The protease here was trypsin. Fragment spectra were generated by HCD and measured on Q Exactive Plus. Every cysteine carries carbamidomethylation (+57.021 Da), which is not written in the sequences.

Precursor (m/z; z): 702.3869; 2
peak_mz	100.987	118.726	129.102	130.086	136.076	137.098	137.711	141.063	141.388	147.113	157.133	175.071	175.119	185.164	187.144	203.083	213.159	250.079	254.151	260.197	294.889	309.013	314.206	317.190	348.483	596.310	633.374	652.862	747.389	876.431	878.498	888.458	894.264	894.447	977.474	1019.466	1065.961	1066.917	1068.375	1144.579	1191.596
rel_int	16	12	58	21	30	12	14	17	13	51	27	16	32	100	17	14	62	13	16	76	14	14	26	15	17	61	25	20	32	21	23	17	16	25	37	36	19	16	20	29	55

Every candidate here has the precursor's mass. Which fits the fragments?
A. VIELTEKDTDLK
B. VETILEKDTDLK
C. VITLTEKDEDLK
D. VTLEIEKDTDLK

C, which is VITLTEKDEDLK. b and y ion matches: 7 for A, 4 for B, 10 for C and 5 for D.

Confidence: almost certain, 99%
Fragment annotation: 147.11: y(1)+, 260.20: y(2)+, 747.39: y(6)+, 876.43: y(7)+, 977.47: y(8)+, 1191.60: y(10)+, 596.31: y(10)++, 213.16: b(2)+, 314.21: b(3)+, 1144.58: b(10)+, 129.10: y(1)-H2O+, 130.09: y(1)-NH3+, 185.16: a(2)+